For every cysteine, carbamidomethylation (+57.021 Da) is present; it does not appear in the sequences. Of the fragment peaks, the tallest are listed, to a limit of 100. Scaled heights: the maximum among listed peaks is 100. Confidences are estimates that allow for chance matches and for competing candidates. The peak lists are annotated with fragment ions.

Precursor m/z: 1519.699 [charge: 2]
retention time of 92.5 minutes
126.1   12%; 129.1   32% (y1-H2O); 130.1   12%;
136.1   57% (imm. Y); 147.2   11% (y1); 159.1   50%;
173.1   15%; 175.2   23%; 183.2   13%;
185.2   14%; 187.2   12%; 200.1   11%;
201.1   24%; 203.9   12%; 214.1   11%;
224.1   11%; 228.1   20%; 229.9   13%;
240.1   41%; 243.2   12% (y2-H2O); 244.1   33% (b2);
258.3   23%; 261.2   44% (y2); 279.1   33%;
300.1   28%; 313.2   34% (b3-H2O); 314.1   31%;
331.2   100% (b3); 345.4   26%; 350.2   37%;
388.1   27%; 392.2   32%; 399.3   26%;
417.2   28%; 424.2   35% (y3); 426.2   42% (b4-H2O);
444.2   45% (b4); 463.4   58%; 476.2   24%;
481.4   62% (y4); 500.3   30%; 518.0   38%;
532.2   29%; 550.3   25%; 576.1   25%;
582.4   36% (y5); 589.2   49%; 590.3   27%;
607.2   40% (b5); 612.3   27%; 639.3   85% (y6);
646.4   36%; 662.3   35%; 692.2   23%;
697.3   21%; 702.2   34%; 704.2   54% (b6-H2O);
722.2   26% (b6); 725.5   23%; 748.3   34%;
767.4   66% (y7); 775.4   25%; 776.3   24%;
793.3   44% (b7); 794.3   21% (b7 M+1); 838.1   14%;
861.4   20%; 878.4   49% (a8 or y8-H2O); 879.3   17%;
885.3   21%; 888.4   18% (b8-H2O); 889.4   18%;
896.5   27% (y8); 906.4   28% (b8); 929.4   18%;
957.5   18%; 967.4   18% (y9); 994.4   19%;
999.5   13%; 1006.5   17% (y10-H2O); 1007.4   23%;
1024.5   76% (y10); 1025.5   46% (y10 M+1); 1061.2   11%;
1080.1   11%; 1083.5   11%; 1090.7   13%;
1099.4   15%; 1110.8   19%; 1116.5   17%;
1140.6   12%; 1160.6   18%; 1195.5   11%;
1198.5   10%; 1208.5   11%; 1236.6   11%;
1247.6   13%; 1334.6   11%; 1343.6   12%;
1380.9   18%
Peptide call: WGSLYDALYGTDVISEEDGAEKGTGYNK
ID confidence: 99%
PTMs: none
Formula: C134H196N32O49
Calculated mass: 3037.3829 Da
Explained intensity: 42%
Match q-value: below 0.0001
Protein match: Malate synthase G (glcB, I7FMS9)
Protein positions: 135-162
Neutral mass: 3037.383 Da

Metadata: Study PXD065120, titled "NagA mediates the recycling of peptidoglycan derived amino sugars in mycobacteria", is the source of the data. This one is from Mycolicibacterium smegmatis. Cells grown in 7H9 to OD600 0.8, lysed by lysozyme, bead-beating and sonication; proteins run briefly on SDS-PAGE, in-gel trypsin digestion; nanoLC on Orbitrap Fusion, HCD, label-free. Experimental condition: material: whole cells; medium: Middlebrook 7H9; time: mid-exponential phase (OD600 0.8); genotype: nagA deletion mutant. Proteins were proteolysed with trypsin. The mass spectrometer used for acquisition was Orbitrap Fusion. Fragment m/z values are accurate only to about 0.5.